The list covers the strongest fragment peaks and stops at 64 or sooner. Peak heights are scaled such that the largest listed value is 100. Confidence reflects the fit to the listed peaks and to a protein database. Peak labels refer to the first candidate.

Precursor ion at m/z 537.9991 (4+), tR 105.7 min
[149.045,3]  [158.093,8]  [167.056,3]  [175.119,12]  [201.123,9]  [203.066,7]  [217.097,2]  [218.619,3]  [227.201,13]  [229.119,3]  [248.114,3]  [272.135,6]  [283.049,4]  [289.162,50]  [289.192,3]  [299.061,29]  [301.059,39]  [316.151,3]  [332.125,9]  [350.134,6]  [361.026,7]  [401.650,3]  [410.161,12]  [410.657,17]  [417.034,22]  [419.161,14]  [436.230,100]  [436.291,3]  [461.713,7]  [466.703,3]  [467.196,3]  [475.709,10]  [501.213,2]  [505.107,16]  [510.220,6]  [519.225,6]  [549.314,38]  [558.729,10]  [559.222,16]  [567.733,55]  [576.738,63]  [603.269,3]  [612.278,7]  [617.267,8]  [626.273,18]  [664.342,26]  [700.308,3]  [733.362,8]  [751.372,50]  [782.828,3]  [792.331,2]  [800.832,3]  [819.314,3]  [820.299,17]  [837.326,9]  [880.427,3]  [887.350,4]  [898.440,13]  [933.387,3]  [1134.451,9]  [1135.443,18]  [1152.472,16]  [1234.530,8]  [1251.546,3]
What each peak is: 175.119 (y1+ +R), 289.162 (y3+ +GG), 436.230 (y4+ +F), 218.619 (y4++), 549.314 (y5+ +L), 664.342 (y6+ +D), 751.372 (y7+ +S), 898.440 (y8+ +F), 837.326 (b7+), 475.709 (b8++ +L), 519.225 (b9++ +S), 1152.472 (b10+ +D), 576.738 (b10++), 1251.546 (b11+ +V), 626.273 (b11++), 800.832 (b14++ +FSD), 158.093 (y1-NH3+), 272.135 (y3-NH3+), 733.362 (y7-H2O+), 880.427 (y8-H2O+), 248.114 (b2-H2O+), 819.314 (b7-H2O+), 820.299 (b7-NH3+), 410.161 (b7-H2O++), 410.657 (b7-NH3++), 933.387 (b8-NH3+), 466.703 (b8-H2O++), 467.196 (b8-NH3++), 510.220 (b9-H2O++), 1134.451 (b10-H2O+), 1135.443 (b10-NH3+), 567.733 (b10-H2O++), 617.267 (b11-H2O++), 201.123 (int LS), 203.066 (int SD), 229.119 (int DL), 316.151 (int DLS), 332.125 (int FSD-H2O), 350.134 (int FSD)
Best candidate: QHHGFDDLSDVFSDLFGGR (99%)
Formula: C95H133N27O31; Monoisotopic mass: 2147.9661 Da; Error: +0.6 ppm; Source protein: Chaperone DnaJ domain protein (Pden_0507, A1AZC5); Protein positions: 95-113; Species: Paracoccus denitrificans; Precursor neutral mass: 2147.967 Da; Residues the ladder does not order: Q1-D7

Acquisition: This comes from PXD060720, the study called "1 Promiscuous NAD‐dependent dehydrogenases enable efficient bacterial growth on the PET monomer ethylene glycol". Origin (species): Paracoccus denitrificans SD1. Sample details: material: cells. Digested with trypsin. Instrument = Orbitrap Exploris 480; fragmentation = HCD.